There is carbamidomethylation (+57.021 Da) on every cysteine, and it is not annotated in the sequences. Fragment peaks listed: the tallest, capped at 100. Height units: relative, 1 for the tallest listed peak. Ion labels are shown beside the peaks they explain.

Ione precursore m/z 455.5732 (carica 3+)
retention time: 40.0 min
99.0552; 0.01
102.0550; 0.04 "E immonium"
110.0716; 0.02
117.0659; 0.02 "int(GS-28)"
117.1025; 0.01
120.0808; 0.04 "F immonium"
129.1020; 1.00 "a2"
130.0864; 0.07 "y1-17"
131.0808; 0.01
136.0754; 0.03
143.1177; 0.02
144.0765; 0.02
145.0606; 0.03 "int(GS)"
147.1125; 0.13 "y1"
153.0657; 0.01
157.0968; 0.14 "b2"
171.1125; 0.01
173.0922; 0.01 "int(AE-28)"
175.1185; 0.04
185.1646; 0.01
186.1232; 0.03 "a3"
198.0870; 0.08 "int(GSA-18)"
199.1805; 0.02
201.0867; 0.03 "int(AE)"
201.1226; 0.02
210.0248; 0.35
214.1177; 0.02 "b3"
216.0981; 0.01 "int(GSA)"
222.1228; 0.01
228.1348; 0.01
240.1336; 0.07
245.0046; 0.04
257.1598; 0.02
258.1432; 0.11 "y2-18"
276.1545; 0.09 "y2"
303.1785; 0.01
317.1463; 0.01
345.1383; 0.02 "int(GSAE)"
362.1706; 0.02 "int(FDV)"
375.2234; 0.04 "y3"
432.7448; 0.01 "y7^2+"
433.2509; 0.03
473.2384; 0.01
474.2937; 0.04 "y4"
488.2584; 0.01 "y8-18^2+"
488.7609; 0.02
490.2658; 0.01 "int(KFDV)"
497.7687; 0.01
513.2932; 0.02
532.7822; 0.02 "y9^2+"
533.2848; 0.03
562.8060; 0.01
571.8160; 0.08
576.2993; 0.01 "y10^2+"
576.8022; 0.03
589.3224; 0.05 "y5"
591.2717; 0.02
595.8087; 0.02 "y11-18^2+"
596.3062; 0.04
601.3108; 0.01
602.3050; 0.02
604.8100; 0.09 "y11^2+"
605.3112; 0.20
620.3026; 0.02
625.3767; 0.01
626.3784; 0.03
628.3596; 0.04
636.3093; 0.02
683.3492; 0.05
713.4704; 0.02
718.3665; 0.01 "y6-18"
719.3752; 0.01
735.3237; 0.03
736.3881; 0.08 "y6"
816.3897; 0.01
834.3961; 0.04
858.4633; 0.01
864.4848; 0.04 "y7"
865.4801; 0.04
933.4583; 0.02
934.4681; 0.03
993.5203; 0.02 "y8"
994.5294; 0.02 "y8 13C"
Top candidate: GVGSAEKFDVVEK [almost certain, 99%]
Modifications: none; Intensity explained: 59%; Cleavages seen: 11 of 12; Protein: Electron transfer flavoprotein alpha subunit (RAM_08405, A0A9R0NT91); Protein positions: 208-220; Observed mass: 1363.698 Da

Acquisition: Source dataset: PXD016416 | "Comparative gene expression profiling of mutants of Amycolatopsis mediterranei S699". Sample species: Amycolatopsis mediterranei S699. Experimental condition: material: cells. The peptides come from proteins digested with trypsin. Instrument of acquisition: Q Exactive.